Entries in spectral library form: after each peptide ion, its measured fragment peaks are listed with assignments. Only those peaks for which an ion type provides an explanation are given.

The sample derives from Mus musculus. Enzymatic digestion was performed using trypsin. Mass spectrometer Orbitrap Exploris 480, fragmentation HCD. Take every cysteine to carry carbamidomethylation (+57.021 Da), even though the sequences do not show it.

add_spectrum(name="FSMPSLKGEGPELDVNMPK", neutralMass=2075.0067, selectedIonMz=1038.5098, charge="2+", ions=[(120.081, 11, "Imm-F"), (129.102, 33, "y1-H2O"), (147.113, 16, "y1"), (167.081, 8, "internal-PS-H2O"), (185.092, 11, "internal-PS"), (207.113, 8, "a2"), (226.155, 18, "y2-H2O"), (235.107, 18, "b2"), (242.186, 10, "internal-LK"), (244.165, 100, "y2"), (280.165, 18, "internal-PSL-H2O"), (298.176, 16, "internal-PSL"), (348.138, 18, "b3-H2O"), (375.206, 18, "y3"), (426.271, 25, "internal-PSLK"), (489.249, 18, "y4"), (588.318, 24, "y5"), (612.333, 11, "internal-PSLKGE"), (645.307, 8, "b6-H2O"), (703.344, 10, "y6"), (707.354, 9, "y13^2"), (816.426, 8, "y7"), (848.432, 7, "b8"), (855.940, 32, "y16^2"), (977.474, 13, "b9"), (1099.546, 28, "y10"), (1285.609, 54, "y12"), (1413.705, 20, "y13"), (1488.705, 9, "b14"), (1710.879, 7, "y16")])
Conf.: 99%

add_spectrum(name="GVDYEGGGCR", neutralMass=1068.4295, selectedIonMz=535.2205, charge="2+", ions=[(129.102, 100, "a2"), (133.043, 7, "Imm-C(cam)"), (136.075, 28, "Imm-Y"), (157.097, 34, "b2"), (175.119, 12, "y1"), (251.102, 36, "internal-DY-CO"), (272.124, 29, "b3"), (279.097, 9, "internal-DY"), (318.123, 5, "y2-NH3"), (432.163, 4, "y4-NH3"), (449.192, 11, "y4"), (489.186, 8, "y5-NH3"), (506.213, 96, "y5"), (617.249, 9, "y6-H2O"), (635.255, 64, "y6"), (798.319, 41, "y7"), (896.326, 4, "y8-NH3"), (913.345, 61, "y8")])
Conf.: 99%

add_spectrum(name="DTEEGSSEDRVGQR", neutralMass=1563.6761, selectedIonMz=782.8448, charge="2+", ions=[(175.119, 22, "y1"), (199.071, 7, "b2-H2O"), (217.081, 8, "b2"), (328.114, 10, "b3-H2O"), (346.123, 7, "b3"), (360.198, 8, "y3"), (459.269, 8, "y4"), (545.763, 45, "y10^2"), (610.284, 29, "y11^2"), (615.368, 16, "y5"), (674.810, 8, "y12^2"), (716.819, 5, "y13-NH3^2"), (725.330, 100, "y13^2"), (773.837, 34, "precursor-H2O^2"), (774.335, 36, "precursor-NH3^2"), (929.438, 10, "y8-NH3"), (1016.484, 6, "y9-NH3"), (1073.492, 15, "y10-NH3"), (1106.433, 5, "b10"), (1202.535, 10, "y11-NH3"), (1390.566, 9, "b13")])
Conf.: 99%

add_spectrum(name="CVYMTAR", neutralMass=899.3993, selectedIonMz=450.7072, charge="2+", ions=[(133.043, 22, "a1"), (136.076, 33, "Imm-Y"), (158.093, 6, "y1-NH3"), (173.092, 4, "internal-TA"), (175.119, 29, "y1"), (229.129, 5, "y2-NH3"), (232.112, 100, "a2"), (246.156, 4, "y2"), (260.106, 13, "b2"), (267.115, 7, "internal-YM-CO"), (295.110, 6, "internal-YM"), (330.178, 6, "y3-NH3"), (347.207, 10, "y3"), (478.243, 22, "y4"), (624.281, 4, "y5-NH3"), (641.306, 88, "y5"), (740.374, 11, "y6")])
Conf.: 99%